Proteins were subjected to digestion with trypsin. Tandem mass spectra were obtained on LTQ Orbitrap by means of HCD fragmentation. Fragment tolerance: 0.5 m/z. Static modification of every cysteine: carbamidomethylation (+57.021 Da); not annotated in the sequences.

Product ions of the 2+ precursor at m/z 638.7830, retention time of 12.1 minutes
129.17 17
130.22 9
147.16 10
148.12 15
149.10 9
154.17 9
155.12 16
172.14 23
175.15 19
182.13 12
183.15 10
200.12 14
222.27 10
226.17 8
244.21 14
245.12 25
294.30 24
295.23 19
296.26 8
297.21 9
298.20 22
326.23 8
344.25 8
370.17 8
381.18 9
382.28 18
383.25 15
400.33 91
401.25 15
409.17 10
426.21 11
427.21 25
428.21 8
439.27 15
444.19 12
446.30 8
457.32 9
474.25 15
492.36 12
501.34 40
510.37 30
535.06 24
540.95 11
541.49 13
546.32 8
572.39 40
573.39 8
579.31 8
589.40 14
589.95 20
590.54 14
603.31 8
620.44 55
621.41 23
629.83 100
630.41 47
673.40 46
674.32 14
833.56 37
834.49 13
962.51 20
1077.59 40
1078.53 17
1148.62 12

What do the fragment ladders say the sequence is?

For precursor m/z 638.7830 and charge 2+: neutral mass 1275.551 Da.

y series, reading in from the C-terminus, initial value water plus a proton (19.018):
y1 175.15: +156.13 = R
y3 400.33: +225.18 = a gap that could be K/Q + P
y4 501.34: +101.01 = T
y5 572.39: +71.05 = A
y6 673.40: +101.01 = T
y7 833.56: +160.16 = C(+57.02)
y8 962.51: +128.95 = E
y9 1077.59: +115.08 = D
y10 1148.62: +71.03 = A
Going from the last y ion to the whole peptide (MH+): 127.94 = K/Q

b fragments, read from the N-terminus, starting with one proton (1.007):
b2 200.12: +199.11 = a gap that could be A + K/Q
b4 444.19: +244.07 = a gap that could be D + E, or F + P, or L/I + M, or M(+15.99) + P

These singly charged ions give only part of the sequence: (K/Q)ADECTAT[225.18 Da]R.

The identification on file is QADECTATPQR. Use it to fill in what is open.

Gap 225.18 -> PQ (225.111)
The peptide's calculated mass is 1275.551 Da.

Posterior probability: 0.99
Annotated peaks: 172.14 = a2 | 175.15 = y1 | 182.13 = b2-H2O | 200.12 = b2 | 297.21 = b3-H2O | 298.20 = b3-NH3 | 382.28 = y3-H2O | 400.33 = y3 | 401.25 = y3 M+1 | 426.21 = b4-H2O | 427.21 = b4-NH3 | 428.21 = b4-NH3 M+1 | 444.19 = b4 | 501.34 = y4 | 572.39 = y5 | 573.39 = y5 M+1 | 629.83 = p-H2O^2+ | 673.40 = y6 | 674.32 = y6 M+1 | 833.56 = y7 | 834.49 = y7 M+1 | 962.51 = y8 | 1077.59 = y9 | 1078.53 = y9 M+1 | 1148.62 = y10